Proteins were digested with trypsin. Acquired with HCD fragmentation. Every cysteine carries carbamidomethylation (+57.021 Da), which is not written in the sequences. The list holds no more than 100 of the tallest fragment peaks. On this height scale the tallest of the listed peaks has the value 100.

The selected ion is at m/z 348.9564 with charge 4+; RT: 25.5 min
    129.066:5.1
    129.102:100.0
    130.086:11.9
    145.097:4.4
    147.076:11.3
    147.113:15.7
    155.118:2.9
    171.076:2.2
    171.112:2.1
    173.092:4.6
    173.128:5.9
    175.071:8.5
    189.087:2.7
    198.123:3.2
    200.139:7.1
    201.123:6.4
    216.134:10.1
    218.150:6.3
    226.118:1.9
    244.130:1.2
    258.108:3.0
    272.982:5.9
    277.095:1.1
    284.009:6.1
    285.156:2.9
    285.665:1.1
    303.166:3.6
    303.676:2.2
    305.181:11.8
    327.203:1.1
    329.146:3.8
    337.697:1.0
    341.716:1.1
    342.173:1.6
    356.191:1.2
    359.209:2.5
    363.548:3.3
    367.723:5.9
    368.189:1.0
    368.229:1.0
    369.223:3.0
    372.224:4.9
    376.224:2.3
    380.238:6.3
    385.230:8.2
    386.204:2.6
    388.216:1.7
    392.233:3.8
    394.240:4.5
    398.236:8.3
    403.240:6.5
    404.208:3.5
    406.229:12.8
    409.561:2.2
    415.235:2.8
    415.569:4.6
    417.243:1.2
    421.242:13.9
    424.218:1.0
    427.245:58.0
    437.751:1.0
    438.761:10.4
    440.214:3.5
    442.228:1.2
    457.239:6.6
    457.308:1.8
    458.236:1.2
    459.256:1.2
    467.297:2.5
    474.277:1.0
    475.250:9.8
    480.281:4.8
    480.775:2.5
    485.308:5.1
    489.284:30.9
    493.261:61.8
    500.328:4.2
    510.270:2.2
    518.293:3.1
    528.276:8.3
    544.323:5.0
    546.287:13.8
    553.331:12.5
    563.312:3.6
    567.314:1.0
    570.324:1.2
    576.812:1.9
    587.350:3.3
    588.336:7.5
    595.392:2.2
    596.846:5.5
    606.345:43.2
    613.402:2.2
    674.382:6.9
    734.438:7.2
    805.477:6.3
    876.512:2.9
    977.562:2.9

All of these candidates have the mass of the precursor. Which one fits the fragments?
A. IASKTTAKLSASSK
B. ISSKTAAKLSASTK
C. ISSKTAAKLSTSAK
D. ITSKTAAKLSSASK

The answer is C, ISSKTAAKLSTSAK. Ion matches (b and y): 2 for A, 21 for B, 24 for C and 4 for D.

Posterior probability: 0.99
Explained peaks:
- 129.102: y1-H2O
- 130.086: y1-NH3
- 145.097: internal TA-CO
- 147.076: internal SS-CO
- 147.113: y1
- 171.076: internal ST-H2O
- 173.092: internal TA
- 173.128: a2
- 175.071: internal SS
- 189.087: internal ST
- 198.123: internal SK-H2O
- 200.139: y2-H2O
- 201.123: b2
- 216.134: internal SK
- 218.150: y2
- 226.118: internal TAA-H2O
- 244.130: internal TAA
- 285.156: internal SSK-H2O
- 285.665: b6-H2O++
- 303.166: internal SSK
- 303.676: y6++
- 305.181: y3
- 359.209: y7-NH3++
- 363.548: b11+++
- 367.723: y7++
- 369.223: y11+++
- 372.224: internal KTAA
- 385.230: b8-H2O++
- 388.216: y4-H2O
- 394.240: b8++
- 398.236: y12+++
- 403.240: y8++
- 406.229: y4
- 427.245: y13+++
- 438.761: y9++
- 475.250: y5-H2O
- 480.281: y10-H2O++
- 480.775: y10-NH3++
- 489.284: y10++
- 493.261: y5
- 544.323: y11-H2O++
- 553.331: y11++
- 570.324: b6-H2O
- 588.336: b6
- 596.846: y12++
- 606.345: y6
- 734.438: y7
- 805.477: y8
- 876.512: y9
- 977.562: y10